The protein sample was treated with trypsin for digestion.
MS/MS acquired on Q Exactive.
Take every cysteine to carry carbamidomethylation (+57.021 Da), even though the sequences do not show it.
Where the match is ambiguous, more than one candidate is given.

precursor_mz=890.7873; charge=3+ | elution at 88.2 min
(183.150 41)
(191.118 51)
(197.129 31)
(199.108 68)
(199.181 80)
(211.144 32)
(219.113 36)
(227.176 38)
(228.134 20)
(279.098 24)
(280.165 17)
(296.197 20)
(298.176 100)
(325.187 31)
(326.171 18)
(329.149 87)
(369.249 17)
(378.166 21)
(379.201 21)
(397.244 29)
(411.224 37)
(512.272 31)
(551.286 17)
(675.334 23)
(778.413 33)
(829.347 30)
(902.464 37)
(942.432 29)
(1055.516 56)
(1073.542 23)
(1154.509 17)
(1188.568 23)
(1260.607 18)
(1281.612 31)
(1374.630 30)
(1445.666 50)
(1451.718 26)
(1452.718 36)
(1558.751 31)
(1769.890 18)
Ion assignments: [(183.150, "internal PI-CO"), (197.129, "internal PV"), (199.108, "b2"), (199.181, "internal II-CO"), (211.144, "internal PI"), (227.176, "internal II"), (228.134, "internal LN"), (279.098, "internal DY"), (280.165, "b3-H2O"), (296.197, "internal PVV"), (298.176, "b3"), (325.187, "internal LNP"), (369.249, "a4"), (378.166, "internal VDY"), (379.201, "y3"), (397.244, "b4"), (411.224, "internal PVVD"), (512.272, "b5"), (551.286, "y5"), (675.334, "b6"), (778.413, "y8"), (902.464, "b8"), (1073.542, "y11"), (1188.568, "y12"), (1374.630, "y14"), (1445.666, "y15"), (1558.751, "y16")]
Call: TPVVDYLNPIIADADTGHGGLTATMK [99%]
Chemical formula: C117H188N30O39S; Monoisotopic mass: 2669.3371 Da; Error: +1.1 ppm; Explained intensity: 67%; Bond coverage: 14 of 25; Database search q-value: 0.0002; Observed mass: 2669.340 Da